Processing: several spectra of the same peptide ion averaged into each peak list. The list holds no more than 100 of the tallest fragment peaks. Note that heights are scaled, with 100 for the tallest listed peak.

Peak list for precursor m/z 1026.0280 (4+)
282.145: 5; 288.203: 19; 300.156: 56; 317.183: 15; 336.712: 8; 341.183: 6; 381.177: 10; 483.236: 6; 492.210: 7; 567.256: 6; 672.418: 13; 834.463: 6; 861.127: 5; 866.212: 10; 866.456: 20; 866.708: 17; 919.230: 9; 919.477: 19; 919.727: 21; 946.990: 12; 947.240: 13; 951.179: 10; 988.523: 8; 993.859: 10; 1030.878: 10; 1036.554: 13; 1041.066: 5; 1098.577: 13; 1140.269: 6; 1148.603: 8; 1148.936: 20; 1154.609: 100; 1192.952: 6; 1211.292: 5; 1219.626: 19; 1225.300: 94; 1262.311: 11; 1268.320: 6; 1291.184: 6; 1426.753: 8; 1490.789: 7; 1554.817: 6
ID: DALQPDPAWQQGTLSNGLQWQVLTTPQRPSDRVEIR
Match probability: 90%
Formula: C179H282N54O57
Theoretical neutral mass: 4100.0828 Da
Bonds covered: 12 of 35
Taxon: Escherichia coli
Stretches of unproven order: D1-L3, P7-A8, G12-Q19, W20-V22, L23-D31, R32-E34, I35-R36
Peaks accounted for: y2 at 288.203; y5 at 672.418; y5++ at 336.712; y14++ at 834.463; y17++ at 1041.066; y25+++ at 951.179; y26+++ at 993.859; y27+++ at 1036.554; y28+++ at 1098.577; y30+++ at 1154.609; y31+++ at 1192.952; y32+++ at 1225.300; b3 at 300.156; b3-H2O at 282.145; PDPA internal at 381.177; PAWQ internal at 483.236; PDPAW internal at 567.256

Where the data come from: Derived from Escherichia coli. The method of fragmentation was HCD.